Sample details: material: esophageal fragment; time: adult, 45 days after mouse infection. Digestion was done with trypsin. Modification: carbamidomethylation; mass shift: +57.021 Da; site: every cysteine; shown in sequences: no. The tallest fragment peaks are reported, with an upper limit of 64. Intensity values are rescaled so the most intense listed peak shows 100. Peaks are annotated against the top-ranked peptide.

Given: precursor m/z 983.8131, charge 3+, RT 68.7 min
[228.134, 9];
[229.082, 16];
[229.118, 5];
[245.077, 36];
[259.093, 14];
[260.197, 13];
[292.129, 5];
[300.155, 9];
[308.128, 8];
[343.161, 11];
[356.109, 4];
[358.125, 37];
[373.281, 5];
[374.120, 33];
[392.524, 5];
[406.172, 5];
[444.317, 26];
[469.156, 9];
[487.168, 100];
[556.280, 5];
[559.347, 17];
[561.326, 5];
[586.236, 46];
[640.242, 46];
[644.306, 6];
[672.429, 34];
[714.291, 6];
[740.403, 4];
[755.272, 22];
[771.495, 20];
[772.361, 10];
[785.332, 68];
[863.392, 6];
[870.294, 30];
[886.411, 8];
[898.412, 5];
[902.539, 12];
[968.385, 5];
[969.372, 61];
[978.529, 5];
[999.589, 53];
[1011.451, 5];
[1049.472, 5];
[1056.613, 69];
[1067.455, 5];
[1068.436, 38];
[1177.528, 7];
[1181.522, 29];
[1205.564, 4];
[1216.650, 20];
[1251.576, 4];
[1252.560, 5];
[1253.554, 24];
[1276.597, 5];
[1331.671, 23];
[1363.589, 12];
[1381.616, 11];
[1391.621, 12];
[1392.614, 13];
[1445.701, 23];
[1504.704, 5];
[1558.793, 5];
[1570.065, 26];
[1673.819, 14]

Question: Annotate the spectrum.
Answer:
260.197 y_2
373.281 y_3
444.317 y_4
559.347 y_5
672.429 y_6
771.495 y_7
902.539 y_8
999.589 y_9
1056.613 y_10
1216.650 y_11
1331.671 y_12
1445.701 y_13
1558.793 y_14
1673.819 y_15
644.306 b_6
772.361 b_7
886.411 b_8
1049.472 b_9
1177.528 b_10
1276.597 b_11
1391.621 b_12
1504.704 b_13
1253.554 b_22++
300.155 LDA internal
343.161 QVD internal
406.172 QNY internal
556.280 PMVLD internal
1392.614 b_12 iso1

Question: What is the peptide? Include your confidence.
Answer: GEKPTMQNYQVDLNDCGPMVLDALIK
P(correct): 99%